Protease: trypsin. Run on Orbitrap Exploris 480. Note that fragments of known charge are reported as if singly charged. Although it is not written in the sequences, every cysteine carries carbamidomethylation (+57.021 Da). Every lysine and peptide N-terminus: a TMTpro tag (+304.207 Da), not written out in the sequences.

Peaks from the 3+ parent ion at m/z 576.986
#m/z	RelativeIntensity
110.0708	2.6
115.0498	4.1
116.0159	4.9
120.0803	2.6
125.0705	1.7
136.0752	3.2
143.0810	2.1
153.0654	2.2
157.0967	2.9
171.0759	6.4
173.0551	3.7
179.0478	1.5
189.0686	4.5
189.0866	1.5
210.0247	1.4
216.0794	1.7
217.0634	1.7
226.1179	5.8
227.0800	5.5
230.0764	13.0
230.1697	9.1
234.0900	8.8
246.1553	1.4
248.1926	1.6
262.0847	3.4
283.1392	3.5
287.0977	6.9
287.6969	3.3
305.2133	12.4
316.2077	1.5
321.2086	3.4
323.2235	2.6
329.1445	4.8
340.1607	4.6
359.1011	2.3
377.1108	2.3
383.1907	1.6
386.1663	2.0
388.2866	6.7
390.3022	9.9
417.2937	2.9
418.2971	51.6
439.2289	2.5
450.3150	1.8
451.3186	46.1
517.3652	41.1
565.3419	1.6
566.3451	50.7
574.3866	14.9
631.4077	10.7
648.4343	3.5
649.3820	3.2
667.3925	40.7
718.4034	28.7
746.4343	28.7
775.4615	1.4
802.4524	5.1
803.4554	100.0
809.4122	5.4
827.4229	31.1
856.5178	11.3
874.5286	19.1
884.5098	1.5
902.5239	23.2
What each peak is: 803.46 b6 | 418.30 b1 | 566.35 y2 | 451.32 y1 | 517.37 b2 | 667.39 y3 | 827.42 y4 | 746.43 b5 | 902.52 b7 | 874.53 a7 | 574.39 b3 | 230.08 internal GGD | 305.21 intact tag | 631.41 b4 | 390.30 a1 | 234.09 internal CT-CO | 287.10 internal GGDG | 809.41 y4-H2O | 329.14 internal VGGD | 115.05 internal GG | 173.06 internal GD | 262.08 internal CT | 649.38 y3-H2O | 157.10 internal VG | 359.10 internal CTD-H2O | 377.11 internal CTD | 884.51 b7-H2O | 775.46 a6
Leading candidate: IVGGDGVCTDK 99%
Elemental formula: C61[13C]14H127N15[15N]4O24S; Monoisotopic mass: 1727.9373 Da; Bond coverage: 10 of 10; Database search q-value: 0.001